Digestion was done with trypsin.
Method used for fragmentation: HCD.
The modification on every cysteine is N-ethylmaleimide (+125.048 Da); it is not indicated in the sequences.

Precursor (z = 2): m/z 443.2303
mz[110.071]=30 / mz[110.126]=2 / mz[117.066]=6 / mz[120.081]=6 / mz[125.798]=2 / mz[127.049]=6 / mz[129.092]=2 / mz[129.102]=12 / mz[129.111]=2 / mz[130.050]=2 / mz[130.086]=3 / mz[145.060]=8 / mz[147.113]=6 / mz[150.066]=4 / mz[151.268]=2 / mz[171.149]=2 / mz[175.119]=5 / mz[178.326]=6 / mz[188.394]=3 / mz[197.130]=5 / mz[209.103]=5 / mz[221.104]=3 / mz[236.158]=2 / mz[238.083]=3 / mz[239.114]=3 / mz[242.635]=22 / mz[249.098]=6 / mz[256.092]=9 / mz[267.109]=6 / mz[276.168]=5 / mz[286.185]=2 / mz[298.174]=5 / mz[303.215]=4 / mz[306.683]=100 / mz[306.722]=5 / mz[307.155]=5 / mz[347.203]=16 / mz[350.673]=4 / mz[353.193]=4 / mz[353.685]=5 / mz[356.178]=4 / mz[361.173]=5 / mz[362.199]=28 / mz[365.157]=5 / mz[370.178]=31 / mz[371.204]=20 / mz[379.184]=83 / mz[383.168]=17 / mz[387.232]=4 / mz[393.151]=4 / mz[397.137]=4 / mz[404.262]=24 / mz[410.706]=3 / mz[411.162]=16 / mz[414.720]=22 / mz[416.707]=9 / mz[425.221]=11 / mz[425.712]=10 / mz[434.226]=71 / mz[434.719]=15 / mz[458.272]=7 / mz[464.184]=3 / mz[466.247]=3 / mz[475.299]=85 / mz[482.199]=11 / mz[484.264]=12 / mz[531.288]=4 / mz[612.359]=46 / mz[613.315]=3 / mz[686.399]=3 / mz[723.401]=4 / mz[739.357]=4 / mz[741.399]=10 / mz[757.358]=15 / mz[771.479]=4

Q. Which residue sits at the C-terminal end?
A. That is lysine (K).

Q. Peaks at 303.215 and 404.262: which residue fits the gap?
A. The residue mass of threonine (T) is 101.048, which matches the gap of 101.047.

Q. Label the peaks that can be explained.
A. y(1) (147.113), y(2) (303.215), y(3) (404.262), y(4) (475.299), y(5) (612.359), y(5)++ (306.683), y(6) (741.399), y(6)++ (371.204), y(7)++ (414.720), b(2) (145.060), b(4) (411.162), b(5) (482.199), b(7)++ (370.178), y(1)-H2O (129.102), y(1)-NH3 (130.086), y(2)-NH3 (286.185), y(3)-NH3 (387.232), y(4)-NH3 (458.272), y(6)-H2O++ (362.199), b(2)-H2O (127.049), b(3)-H2O (256.092), b(4)-H2O (393.151), b(5)-H2O (464.184), b(7)-H2O++ (361.173), a(2) (117.066), a(4) (383.168), parent-H2O++ (434.226), parent-NH3++ (434.719), HA internal (209.103), EH-CO internal (239.114), EH-H2O internal (249.098), EH internal (267.109), imm. H (110.071)

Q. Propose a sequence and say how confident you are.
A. GSEHATRK
Chance of being right: 99%
Also possible: none

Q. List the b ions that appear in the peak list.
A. b2, b4, b5 and b7.

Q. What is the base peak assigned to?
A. The ion y(5)++ gives the peak at m/z 306.683; it corresponds to the last 5 residues (HATRK), charge 2+.

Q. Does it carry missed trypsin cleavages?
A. Missed cleavage count: 1; located after R7.